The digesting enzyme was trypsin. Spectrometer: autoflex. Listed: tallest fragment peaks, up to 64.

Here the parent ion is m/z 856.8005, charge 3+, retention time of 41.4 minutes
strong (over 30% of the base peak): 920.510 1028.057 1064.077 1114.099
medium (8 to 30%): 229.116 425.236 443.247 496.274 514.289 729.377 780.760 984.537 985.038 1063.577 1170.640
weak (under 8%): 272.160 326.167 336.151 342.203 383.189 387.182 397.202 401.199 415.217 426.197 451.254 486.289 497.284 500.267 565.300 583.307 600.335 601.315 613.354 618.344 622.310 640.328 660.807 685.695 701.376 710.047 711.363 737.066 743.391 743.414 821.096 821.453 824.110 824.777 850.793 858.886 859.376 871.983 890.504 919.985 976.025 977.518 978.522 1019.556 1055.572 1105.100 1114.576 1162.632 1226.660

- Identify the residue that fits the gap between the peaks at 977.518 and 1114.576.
  Taking the difference yields 137.058, in agreement with histidine (H), residue mass 137.059.

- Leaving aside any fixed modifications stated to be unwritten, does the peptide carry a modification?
  No, there is none to report.

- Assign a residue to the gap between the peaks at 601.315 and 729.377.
  That is a gap of 128.062, so it matches glutamine (Q) (residue mass 128.059).

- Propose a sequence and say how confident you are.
  * VEITASQPTSTIILHSHHLQISR (prob. 0.99)

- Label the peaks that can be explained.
  b2 229.116, b3 342.203, internal EITA 415.217, b4-H2O 425.236, b4 443.247, a5 486.289, b5-H2O 496.274, internal PTSTI 500.267, b5 514.289, b6-H2O 583.307, b6 601.315, internal PTSTII 613.354, a7 701.376, b7-H2O 711.363, b7 729.377, y21³⁺ 780.760, y14²⁺ 821.453, precursor-H2O³⁺ 850.793, y15²⁺ 871.983, y7 890.504, y16²⁺ 920.510, y17-NH3²⁺ 976.025, y8 977.518, y8 iso1 978.522, y17²⁺ 984.537, y17²⁺ iso1 985.038, y18-NH3²⁺ 1019.556, y18²⁺ 1028.057, y19²⁺ 1063.577, y19²⁺ iso1 1064.077, y20-H2O²⁺ 1105.100, y20²⁺ 1114.099, y9 1114.576, y21²⁺ 1170.640, y22-NH3²⁺ 1226.660